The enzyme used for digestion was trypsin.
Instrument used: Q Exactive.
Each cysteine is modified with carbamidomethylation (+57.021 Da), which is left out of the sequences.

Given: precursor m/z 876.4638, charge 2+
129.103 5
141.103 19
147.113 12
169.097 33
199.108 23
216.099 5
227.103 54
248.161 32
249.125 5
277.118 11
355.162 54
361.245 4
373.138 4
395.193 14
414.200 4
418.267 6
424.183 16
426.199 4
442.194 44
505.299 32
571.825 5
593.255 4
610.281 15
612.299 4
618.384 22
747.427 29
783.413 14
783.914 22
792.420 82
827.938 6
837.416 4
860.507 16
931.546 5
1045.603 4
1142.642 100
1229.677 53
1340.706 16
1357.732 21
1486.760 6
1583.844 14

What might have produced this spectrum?
1. PAPEQSPNAIEISGLTK	0.99

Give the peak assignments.
1142.642 is y11 | 792.420 is y15^2 | 355.162 is PEQ internal | 227.103 is PE internal | 1229.677 is y12 | 442.194 is PEQS internal | 169.097 is b2 | 248.161 is y2 | 505.299 is y5 | 747.427 is y7 | 199.108 is PE-CO internal | 618.384 is y6 | 783.914 is y15-H2O^2 iso1 | 1357.732 is y13 | 141.103 is a2 | 1340.706 is y13-NH3 | 860.507 is y8 | 610.281 is b6 | 783.413 is y15-H2O^2 | 1583.844 is y15 | 395.193 is b4 | 147.113 is y1 | 418.267 is y4 | 827.938 is y16^2 | 129.103 is y1-H2O | 216.099 is QS internal | 931.546 is y9 | 571.825 is y11^2 | 426.199 is APEQ internal | 361.245 is y3 | 593.255 is b6-NH3

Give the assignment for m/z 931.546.
m/z 931.546 corresponds to y9, i.e. the last 9 residues (AIEISGLTK), charge 1+.

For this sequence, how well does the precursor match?
Calculation gives m/z 876.4623, hence an error of +1.7 ppm.

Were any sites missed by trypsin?
No missed sites.

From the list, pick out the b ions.
b2, b4 and b6.